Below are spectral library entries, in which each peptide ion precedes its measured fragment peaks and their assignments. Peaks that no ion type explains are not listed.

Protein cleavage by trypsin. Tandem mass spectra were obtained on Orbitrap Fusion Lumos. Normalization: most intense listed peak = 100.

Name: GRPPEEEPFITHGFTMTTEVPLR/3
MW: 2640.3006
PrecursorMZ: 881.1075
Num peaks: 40
110.071 64 immonium H
175.118 13 y1
195.087 15 int(HG)
197.103 21 b2-NH3
214.129 16 b2
239.113 11 int(TH)
245.128 6 int(PF)
296.134 5 int(THG)
358.212 5 int(PFI)
368.230 10 y3-NH3
385.255 19 y3
453.198 7 int(PPEE)
484.323 24 y4
537.279 5 b5
582.237 6 int(PPEEE)
666.318 6 b6
714.415 13 y6
745.375 5 y13^2+
767.362 5 a7
795.361 42 b7
815.452 17 y7
892.417 18 b8
946.502 36 y8
1006.463 6 b18-NH3^2+
1011.488 21 a9
1039.484 13 b9
1047.543 49 y9
1124.568 36 a10
1152.566 40 b10
1194.613 46 y10
1225.624 12 a11
1235.604 39 b11-H2O
1251.634 100 y11
1253.620 89 b11
1388.689 53 y12
1447.694 38 b13
1489.754 7 y13
1566.764 18 a14
1594.769 20 b14
1677.802 22 b15-H2O
How sure: almost certain

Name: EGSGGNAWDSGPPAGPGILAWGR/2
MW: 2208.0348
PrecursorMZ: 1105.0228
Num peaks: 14
232.141 35 y2
418.219 32 y3
489.253 33 y4
555.217 39 b7-H2O
596.329 26 y12^2+
602.338 30 y5
869.505 15 y8
926.525 81 y9
1094.609 50 y11
1191.656 100 y12
1231.649 16 y13-NH3
1248.686 73 y13
1335.693 37 y14
1450.728 39 y15
How sure: almost certain

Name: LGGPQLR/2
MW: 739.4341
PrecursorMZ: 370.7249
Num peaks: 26
101.071 3 immonium Q
112.087 2 immonium R-NH3
127.086 4 int(GP-CO)
143.118 7 a2
155.081 2 int(GP)
158.092 3 y1-NH3
171.113 9 b2
175.119 19 y1
212.103 3 int(GGP)
226.118 9 int(PQ)
228.133 2 b3
248.647 2 y4-NH3^2+
271.177 2 y2-NH3
285.672 2 y5^2+
288.202 7 y2
339.202 1 int(PQL)
340.161 3 int(GGPQ)
399.234 3 y3-NH3
416.260 10 y3
436.221 2 b5-NH3
453.248 2 b5
496.289 3 y4-NH3
513.313 27 y4
570.335 25 y5
610.327 4 y6-NH3
627.356 100 y6
How sure: almost certain

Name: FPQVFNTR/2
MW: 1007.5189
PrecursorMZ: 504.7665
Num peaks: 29
101.071 5 immonium Q
120.081 27 immonium F
175.118 4 y1
198.123 6 int(PQ-CO)
200.139 2 int(QV-CO)
217.133 13 a2
226.118 23 int(PQ)
228.134 1 int(QV)
245.128 7 b2
259.141 1 y2-NH3
262.118 2 int(FN)
269.143 2 y4^2+
276.166 2 y2
325.187 7 int(PQV)
355.176 2 b3-H2O
373.185 6 b3
390.210 5 y3
444.262 1 a4
472.259 2 b4
520.252 2 y4-NH3
537.277 37 y4
619.320 2 b5
636.345 63 y5
746.391 14 y6-H2O
747.378 17 y6-NH3
764.403 67 y6
844.430 23 y7-NH3
861.455 100 y7
1008.524 9 p
How sure: almost certain